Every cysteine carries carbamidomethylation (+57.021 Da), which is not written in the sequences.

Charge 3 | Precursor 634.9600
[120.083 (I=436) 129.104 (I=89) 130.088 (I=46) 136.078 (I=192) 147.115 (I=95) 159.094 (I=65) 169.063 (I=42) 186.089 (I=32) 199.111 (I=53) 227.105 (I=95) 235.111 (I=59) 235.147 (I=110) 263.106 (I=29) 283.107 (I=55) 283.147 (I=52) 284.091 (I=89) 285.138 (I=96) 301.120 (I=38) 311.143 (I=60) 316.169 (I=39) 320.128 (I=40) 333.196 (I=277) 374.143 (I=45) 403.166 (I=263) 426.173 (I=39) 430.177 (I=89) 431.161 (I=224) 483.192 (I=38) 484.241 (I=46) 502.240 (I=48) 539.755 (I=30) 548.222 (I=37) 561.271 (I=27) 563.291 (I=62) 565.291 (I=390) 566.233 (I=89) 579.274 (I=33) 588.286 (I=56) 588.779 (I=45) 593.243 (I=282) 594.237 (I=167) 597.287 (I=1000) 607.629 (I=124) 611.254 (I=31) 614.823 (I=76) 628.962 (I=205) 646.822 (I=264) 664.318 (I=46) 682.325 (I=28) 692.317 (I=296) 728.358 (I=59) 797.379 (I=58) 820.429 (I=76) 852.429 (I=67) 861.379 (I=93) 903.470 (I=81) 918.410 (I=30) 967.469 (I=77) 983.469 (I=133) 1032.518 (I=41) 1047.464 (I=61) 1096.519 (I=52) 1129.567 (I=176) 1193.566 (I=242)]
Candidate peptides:
* QGDFYVPEM(+15.99)KETEWK, probability 0.99
Mods: oxidation on M9
Chemical formula: C86H123N19O28S
Protein match: Testis-expressed protein 264 (TEX264, Q9Y6I9)
Location: 187-201
Assignments: 147.12 [y1], 333.20 [y2], 563.29 [y4], 820.43 [y6], 967.47 [y7], 484.24 [y7 2+], 1096.52 [y8], 1193.57 [y9], 597.29 [y9 2+], 646.82 [y10 2+], 728.36 [y11 2+], 186.09 [b2], 301.12 [b3], 611.25 [b5], 129.10 [y1-H2O], 130.09 [y1-NH3], 316.17 [y2-NH3], 903.47 [y7-CH4SO], 1032.52 [y8-CH4SO], 539.76 [y8-H2O 2+], 1129.57 [y9-CH4SO], 565.29 [y9-CH4SO 2+], 588.29 [y9-H2O 2+], 588.78 [y9-NH3 2+], 614.82 [y10-CH4SO 2+], 169.06 [b2-NH3], 283.11 [b3-H2O], 284.09 [b3-NH3], 430.18 [b4-H2O], 431.16 [b4-NH3], 593.24 [b5-H2O], 692.32 [b6-H2O], 918.41 [b8-H2O], 628.96 [parent-H2O 3+], 199.11 [PE-CO internal], 227.11 [PE internal], 235.11 [DF-CO internal], 263.11 [DF internal], 283.15 [FY-CO internal], 311.14 [FY internal], 320.13 [GDF internal], 374.14 [PEM(+15.99) internal], 426.17 [DFY internal], 483.19 [GDFY internal], 502.24 [PEM(+15.99)K internal], 120.08 [imm F], 136.08 [imm Y], 159.09 [imm W]

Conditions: The analysed material came from Homo sapiens. Digest: trypsin. Fragmentation used: HCD.